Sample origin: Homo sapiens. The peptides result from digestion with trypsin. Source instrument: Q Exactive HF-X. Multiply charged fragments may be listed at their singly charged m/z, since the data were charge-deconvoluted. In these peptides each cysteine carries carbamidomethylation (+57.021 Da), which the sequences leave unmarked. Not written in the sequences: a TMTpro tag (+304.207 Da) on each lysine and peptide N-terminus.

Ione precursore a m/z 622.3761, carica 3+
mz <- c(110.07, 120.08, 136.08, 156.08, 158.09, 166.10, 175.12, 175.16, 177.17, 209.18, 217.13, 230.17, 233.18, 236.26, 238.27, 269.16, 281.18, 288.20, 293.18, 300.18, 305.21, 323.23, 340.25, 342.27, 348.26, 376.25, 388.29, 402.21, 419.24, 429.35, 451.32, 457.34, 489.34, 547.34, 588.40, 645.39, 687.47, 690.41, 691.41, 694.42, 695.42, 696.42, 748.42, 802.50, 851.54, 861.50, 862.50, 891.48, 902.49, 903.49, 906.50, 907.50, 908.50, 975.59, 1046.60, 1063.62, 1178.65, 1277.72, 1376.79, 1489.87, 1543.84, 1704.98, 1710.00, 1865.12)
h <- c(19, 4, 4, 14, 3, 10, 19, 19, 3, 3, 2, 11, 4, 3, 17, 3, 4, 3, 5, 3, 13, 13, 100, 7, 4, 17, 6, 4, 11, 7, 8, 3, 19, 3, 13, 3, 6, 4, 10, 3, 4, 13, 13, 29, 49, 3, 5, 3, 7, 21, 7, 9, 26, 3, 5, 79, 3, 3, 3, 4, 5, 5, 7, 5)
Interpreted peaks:
immonium F: 120.08
y1-NH3: 158.09
y1: 175.12
whole tag: 305.21
a1: 348.26
b1: 376.25
y3-NH3: 402.21
y3: 419.24
b2: 489.34
b3: 588.40
int PDK: 645.39
b4: 687.47
b5: 802.50
y4: 851.54
y6-NH3: 1046.60
y6: 1063.62
y7: 1178.65
y8: 1277.72
y9: 1376.79
y10: 1489.87
prec: 1865.12
Possible peptides:
1) ALVVDPDKPFR: 99%
Share of listed intensity explained: 41%; Backbone bonds with an ion: 8 of 10; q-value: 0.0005; Protein: EH domain-containing protein 2 (EHD2, Q9NZN4); Protein positions: 113-123; Species: Homo sapiens; Observed mass: 1864.106 Da; Peptide ends: one end was not made by the enzyme; Residues whose order the peaks leave open: P6-D7, P9-F10